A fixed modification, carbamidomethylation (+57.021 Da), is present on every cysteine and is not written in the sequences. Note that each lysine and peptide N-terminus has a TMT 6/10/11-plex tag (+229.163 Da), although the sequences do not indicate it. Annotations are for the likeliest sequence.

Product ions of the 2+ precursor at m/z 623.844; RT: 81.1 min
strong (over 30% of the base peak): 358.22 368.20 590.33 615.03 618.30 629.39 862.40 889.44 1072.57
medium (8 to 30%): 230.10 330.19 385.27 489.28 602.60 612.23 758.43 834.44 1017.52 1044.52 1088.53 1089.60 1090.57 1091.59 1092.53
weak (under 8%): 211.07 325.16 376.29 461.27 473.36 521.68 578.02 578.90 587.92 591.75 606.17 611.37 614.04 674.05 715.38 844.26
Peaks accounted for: 629.39 (y5+) | 618.30 (b3+) | 862.40 (b5+) | 1072.57 (b7+) | 615.03 (parent-H2O++) | 889.44 (y7+) | 368.20 (y3-NH3+) | 590.33 (a3+) | 358.22 (b1+) | 489.28 (b2+) | 834.44 (a5+) | 758.43 (y6+) | 1044.52 (a7+) | 385.27 (y3+) | 330.19 (a1+) | 715.38 (b4+) | 461.27 (a2+) | 611.37 (y5-H2O+)
Ranking:
* QMEPFPLR - 99%
Mods: only the fixed ones
Chemical formula: C54[13C]4H92N13[15N]O14S
Calculated mass: 1245.6743 Da
Matched intensity: 72%
Bonds covered: 6 of 7
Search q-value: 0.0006
Measured neutral mass: 1245.673 Da
Order taken from the database: P6-L7

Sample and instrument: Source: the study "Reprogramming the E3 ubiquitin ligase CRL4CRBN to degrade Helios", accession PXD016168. The sample analysed here came from Homo sapiens. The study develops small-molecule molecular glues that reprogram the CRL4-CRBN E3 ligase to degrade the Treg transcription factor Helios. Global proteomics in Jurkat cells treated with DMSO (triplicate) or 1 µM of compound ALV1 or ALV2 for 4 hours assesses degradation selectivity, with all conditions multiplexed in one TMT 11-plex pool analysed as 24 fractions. Sample conditions: run type: fraction series; strain: Jurkat; material: cells; health: T-cell acute lymphoblastic leukemia cell line; time: 4 hours; tmt channels: vehicle (DMSO) x3, ALV1 1 µM, ALV2 1 µM; fraction: 3. Protease: trypsin. These are CID spectra acquired on Orbitrap Fusion Lumos. Fragments were measured at unit resolution, so match them within 0.5 m/z.